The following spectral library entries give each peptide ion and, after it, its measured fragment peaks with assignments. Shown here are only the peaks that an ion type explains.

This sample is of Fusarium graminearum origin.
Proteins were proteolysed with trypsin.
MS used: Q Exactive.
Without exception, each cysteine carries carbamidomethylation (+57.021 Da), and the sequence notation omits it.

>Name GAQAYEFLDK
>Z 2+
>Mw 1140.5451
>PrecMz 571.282
101.072 100 "a2"
129.066 34 "b2"
262.140 30 "y2"
136.076 29 "immonium Y"
522.294 26 "y4"
885.438 26 "y7"
257.125 24 "b3"
814.401 24 "y6"
84.045 23 "immonium E-H2O"
498.247 21 "y8-H2O++"
86.097 19 "immonium L/I"
375.225 17 "y3"
651.337 16 "y5"
293.114 15 "internal-YE"
147.113 15 "y1"
129.103 11 "y1-H2O"
364.150 10 "internal-AYE"
996.470 9 "y8-NH3"
440.184 9 "internal-YEF"
200.104 8 "internal-AQ"
84.082 7 "immonium K-NH3"
130.087 7 "y1-NH3"
235.108 7 "internal-AY"
328.163 5 "b4"
376.188 5 "internal-FLD"
346.138 5 "internal-AYE-H2O"
277.119 5 "internal-EF"
172.108 4 "internal-AQ-CO"
120.081 4 "immonium F"
633.323 4 "y5-H2O"
207.112 4 "internal-AY-CO"
511.222 4 "internal-AYEF"
474.200 3 "b5-NH3"
102.056 3 "immonium E"
265.120 3 "internal-YE-CO"
229.130 3 "a3"
261.160 3 "internal-FL"
233.166 2 "internal-FL-CO"
244.130 2 "y2-H2O"
249.124 2 "internal-EF-CO"
300.168 2 "a4"
1013.500 2 "y8"
$$$$
Match probability: 99%

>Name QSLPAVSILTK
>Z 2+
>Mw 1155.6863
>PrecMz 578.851
86.097 100 "immonium L/I"
828.521 69 "y8"
414.764 38 "y8++"
198.088 25 "b2-H2O"
311.172 25 "b3-H2O"
187.108 24 "internal-VS"
216.098 23 "b2"
561.362 21 "y5"
569.847 21 "precursor-H2O++"
129.103 20 "y1-H2O"
329.182 18 "b3"
169.098 18 "internal-PA"
147.113 15 "y1"
731.471 15 "y7"
660.431 14 "y6"
84.082 14 "immonium K-NH3"
84.045 12 "immonium Q-NH3"
248.161 12 "y2"
361.245 12 "y3"
268.167 11 "internal-PAV"
101.072 10 "a1"
130.087 9 "y1-NH3"
468.283 9 "internal-PAVSI"
141.103 8 "internal-PA-CO"
581.369 8 "internal-PAVSIL"
355.199 8 "internal-PAVS"
199.072 7 "b2-NH3"
188.102 7 "a2"
941.602 6 "y9"
173.129 6 "internal-SL-CO"
409.207 6 "b4-NH3"
199.181 6 "internal-IL-CO"
778.444 5 "b8-H2O"
665.362 5 "b7-H2O"
201.124 5 "internal-SL"
474.330 5 "y4"
1028.630 4 "y10"
215.140 4 "internal-LT"
891.529 4 "b9-H2O"
227.176 4 "internal-IL"
197.129 4 "internal-LT-H2O"
312.155 4 "b3-NH3"
$$$$
Match probability: 99%

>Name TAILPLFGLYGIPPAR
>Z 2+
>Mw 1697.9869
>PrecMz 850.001
1300.745 100 "y12"
440.263 45 "y4"
286.176 41 "b3"
943.544 28 "y9"
1090.607 24 "y10"
173.093 21 "b2"
773.429 21 "y7"
610.368 15 "y6"
211.145 11 "internal-LP"
1203.691 8 "y11"
183.149 8 "internal-LP-CO"
528.322 7 "internal-PLFGL"
145.098 6 "a2"
423.234 5 "y4-NH3"
343.211 4 "y3"
268.166 4 "b3-H2O"
136.075 3 "immonium Y"
120.081 3 "immonium F"
175.119 3 "y1"
$$$$
Match probability: 99%

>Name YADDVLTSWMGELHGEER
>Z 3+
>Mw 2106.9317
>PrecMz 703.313
926.435 100 "y8"
207.113 79 "a2"
1057.474 65 "y9"
627.285 43 "y5"
490.227 35 "y4"
235.108 33 "b2"
1243.555 33 "y10"
1330.587 33 "y11"
330.130 32 "internal-DDV"
1431.641 30 "y12"
740.372 29 "y6"
159.092 27 "immonium W"
465.161 24 "b4"
665.798 23 "y11++"
304.162 22 "y2"
716.318 22 "y12++"
302.099 21 "internal-ADD"
520.232 19 "y9-H2O++"
772.864 18 "y13++"
350.136 16 "b3"
622.281 16 "y10++"
529.238 13 "y9++"
869.411 12 "y7"
175.120 11 "y1"
274.121 11 "internal-SW"
401.167 11 "internal-ADDV"
187.108 10 "internal-DV-CO"
443.213 10 "internal-DDVL"
231.061 9 "internal-DD"
1544.723 9 "y13"
613.773 9 "y10-NH3++"
246.124 9 "internal-SW-CO"
357.156 9 "internal-TSW-H2O"
215.139 8 "internal-LT"
463.723 8 "y8++"
707.311 7 "y12-H2O++"
215.103 7 "internal-DV"
375.166 7 "internal-TSW"
$$$$
Match probability: 90%